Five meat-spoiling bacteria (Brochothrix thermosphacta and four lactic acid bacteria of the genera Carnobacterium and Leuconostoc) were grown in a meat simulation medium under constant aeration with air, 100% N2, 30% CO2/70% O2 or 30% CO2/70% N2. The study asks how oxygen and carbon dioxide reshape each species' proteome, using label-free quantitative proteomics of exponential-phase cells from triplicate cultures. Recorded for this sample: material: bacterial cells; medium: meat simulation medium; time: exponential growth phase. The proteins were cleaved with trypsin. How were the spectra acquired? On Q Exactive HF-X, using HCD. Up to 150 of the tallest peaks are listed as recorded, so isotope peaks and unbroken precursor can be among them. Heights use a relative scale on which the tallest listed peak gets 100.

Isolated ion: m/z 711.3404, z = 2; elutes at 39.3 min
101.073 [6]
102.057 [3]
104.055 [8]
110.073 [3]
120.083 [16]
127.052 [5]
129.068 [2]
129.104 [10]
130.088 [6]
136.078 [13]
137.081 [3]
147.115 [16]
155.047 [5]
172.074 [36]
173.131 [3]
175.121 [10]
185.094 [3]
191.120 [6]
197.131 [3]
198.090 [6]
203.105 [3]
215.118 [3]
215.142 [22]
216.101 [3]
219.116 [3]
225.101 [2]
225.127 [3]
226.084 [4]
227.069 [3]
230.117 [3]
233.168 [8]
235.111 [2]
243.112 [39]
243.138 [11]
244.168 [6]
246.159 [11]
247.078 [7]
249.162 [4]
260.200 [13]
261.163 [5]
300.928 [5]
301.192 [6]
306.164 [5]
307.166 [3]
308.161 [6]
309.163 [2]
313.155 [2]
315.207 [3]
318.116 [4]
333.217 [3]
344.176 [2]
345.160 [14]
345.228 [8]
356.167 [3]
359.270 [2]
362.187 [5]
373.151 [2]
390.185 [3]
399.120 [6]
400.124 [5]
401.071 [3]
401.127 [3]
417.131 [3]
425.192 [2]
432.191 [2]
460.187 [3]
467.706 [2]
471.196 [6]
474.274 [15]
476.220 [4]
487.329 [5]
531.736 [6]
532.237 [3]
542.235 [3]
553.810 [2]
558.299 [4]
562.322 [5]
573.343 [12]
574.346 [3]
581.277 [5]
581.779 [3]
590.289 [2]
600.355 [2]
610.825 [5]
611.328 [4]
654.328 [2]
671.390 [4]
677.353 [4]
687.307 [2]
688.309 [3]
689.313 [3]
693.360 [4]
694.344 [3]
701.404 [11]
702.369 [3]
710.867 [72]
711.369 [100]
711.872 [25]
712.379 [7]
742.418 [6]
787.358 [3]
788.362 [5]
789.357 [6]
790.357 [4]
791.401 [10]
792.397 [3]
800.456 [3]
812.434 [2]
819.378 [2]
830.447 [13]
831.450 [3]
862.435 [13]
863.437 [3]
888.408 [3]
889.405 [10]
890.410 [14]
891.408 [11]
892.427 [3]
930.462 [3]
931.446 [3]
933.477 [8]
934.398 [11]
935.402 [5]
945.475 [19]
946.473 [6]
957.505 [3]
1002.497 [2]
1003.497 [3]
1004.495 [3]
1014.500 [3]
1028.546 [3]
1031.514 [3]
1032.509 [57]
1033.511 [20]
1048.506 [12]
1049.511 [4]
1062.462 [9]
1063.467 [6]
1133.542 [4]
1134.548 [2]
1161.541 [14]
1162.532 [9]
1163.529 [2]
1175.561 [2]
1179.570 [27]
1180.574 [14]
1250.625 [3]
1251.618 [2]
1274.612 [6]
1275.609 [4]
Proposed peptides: {"GNAFSDEQVEVAR": "fairly confident"}
Molecular formula: C59H92N18O23
Monoisotopic mass: 1420.6583 Da
Precursor mass error: +5.6 ppm
Intensity explained: 33%
Bonds covered: 11 of 12
Precursor neutral mass: 1420.666 Da
Order taken from the database: G1-N2
Identified fragments:
175.121,y1
246.159,y2
345.228,y3
474.274,y4
573.343,y5
701.404,y6
830.447,y7
945.475,y8
1032.509,y9
1179.570,y10
590.289,y10²⁺
1250.625,y11
172.074,b2
243.112,b3
390.185,b4
812.434,y7-H2O
1014.500,y9-H2O
155.047,b2-NH3
225.101,b3-H2O
226.084,b3-NH3
460.187,b5-NH3
215.118,a3
362.187,a4
191.120,internal AF-CO
219.116,internal AF
235.111,internal FS
101.073,imm(Q)
102.057,imm(E)
120.083,imm(F)
574.346,y5 isotope
831.450,y7 isotope
946.473,y8 isotope
1033.511,y9 isotope
1180.574,y10 isotope
1251.618,y11 isotope